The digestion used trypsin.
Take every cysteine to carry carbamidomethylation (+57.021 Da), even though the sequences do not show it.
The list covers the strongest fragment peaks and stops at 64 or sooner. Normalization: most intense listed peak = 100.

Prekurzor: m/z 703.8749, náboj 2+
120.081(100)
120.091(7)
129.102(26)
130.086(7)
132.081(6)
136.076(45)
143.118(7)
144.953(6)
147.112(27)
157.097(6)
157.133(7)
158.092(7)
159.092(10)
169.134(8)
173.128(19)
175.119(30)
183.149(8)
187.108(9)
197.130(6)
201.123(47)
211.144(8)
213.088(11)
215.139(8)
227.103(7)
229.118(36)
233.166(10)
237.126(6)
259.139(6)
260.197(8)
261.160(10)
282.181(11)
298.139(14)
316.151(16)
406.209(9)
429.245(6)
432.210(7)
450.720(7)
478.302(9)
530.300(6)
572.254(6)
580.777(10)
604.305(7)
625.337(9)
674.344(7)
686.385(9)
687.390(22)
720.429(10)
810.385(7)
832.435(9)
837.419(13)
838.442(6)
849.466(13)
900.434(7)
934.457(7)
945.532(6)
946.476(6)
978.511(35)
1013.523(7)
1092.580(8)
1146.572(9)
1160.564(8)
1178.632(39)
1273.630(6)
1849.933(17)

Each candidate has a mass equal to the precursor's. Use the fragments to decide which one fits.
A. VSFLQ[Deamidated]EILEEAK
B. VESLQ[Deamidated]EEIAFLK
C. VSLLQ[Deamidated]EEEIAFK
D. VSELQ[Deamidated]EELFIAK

Final answer: B, VESLQ[Deamidated]EEIAFLK.

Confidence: 99%
Assignments:
  120.081 immonium F
  129.102 y_1-18
  130.086 y_1-17
  147.112 y_1
  201.123 a_2
  229.118 b_2
  233.166 int FL-28
  260.197 y_2
  261.160 int FL
  298.139 b_3-18
  316.151 b_3
  478.302 y_4
  720.429 y_6
  849.466 y_7
  978.511 y_8
  1178.632 y_10